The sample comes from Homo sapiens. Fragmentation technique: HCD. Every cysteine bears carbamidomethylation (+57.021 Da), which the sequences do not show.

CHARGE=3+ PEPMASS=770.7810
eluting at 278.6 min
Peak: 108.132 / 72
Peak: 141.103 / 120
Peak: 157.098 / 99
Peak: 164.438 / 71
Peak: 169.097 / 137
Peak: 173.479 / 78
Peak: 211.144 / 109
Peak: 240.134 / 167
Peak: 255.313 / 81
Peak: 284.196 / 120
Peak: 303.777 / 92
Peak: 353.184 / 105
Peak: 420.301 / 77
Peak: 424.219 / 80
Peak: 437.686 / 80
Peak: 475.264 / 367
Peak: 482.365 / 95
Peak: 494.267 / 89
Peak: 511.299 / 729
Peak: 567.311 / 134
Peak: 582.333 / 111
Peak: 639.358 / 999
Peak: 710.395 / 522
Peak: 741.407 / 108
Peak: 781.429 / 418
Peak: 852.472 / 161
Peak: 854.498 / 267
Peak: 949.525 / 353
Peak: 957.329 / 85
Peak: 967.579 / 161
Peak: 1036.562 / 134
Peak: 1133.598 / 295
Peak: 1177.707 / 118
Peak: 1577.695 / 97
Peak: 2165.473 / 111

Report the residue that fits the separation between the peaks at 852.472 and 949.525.
For a gap of 97.053, the match is proline (P), with residue mass 97.053.

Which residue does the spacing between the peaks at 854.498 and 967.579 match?
The gap equals 113.081 and corresponds to leucine or isoleucine (L/I), which has a residue mass of 113.084.

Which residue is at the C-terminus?
Arginine, i.e. R.

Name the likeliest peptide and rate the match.
LLGLLTNELPLPSPAAAGAPPAAR
Posterior probability: 99%

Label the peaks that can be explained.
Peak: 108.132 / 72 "?"
Peak: 141.103 / 120 "internal PA-CO"
Peak: 157.098 / 99 "?"
Peak: 164.438 / 71 "?"
Peak: 169.097 / 137 "internal PA"
Peak: 173.479 / 78 "?"
Peak: 211.144 / 109 "internal LP"
Peak: 240.134 / 167 "internal PAA"
Peak: 255.313 / 81 "?"
Peak: 284.196 / 120 "b3"
Peak: 303.777 / 92 "?"
Peak: 353.184 / 105 "internal PSPA"
Peak: 420.301 / 77 "?"
Peak: 424.219 / 80 "internal PSPAA"
Peak: 437.686 / 80 "?"
Peak: 475.264 / 367 "y11^2"
Peak: 482.365 / 95 "?"
Peak: 494.267 / 89 "y5-NH3"
Peak: 511.299 / 729 "y5"
Peak: 567.311 / 134 "y13^2"
Peak: 582.333 / 111 "y6"
Peak: 639.358 / 999 "y7"
Peak: 710.395 / 522 "y8"
Peak: 741.407 / 108 "?"
Peak: 781.429 / 418 "y9"
Peak: 852.472 / 161 "y10"
Peak: 854.498 / 267 "b8"
Peak: 949.525 / 353 "y11"
Peak: 957.329 / 85 "?"
Peak: 967.579 / 161 "b9"
Peak: 1036.562 / 134 "y12"
Peak: 1133.598 / 295 "y13"
Peak: 1177.707 / 118 "b11"
Peak: 1577.695 / 97 "?"
Peak: 2165.473 / 111 "?"

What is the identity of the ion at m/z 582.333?
m/z 582.333 is y6: the last 6 residues (APPAAR), charge 1+.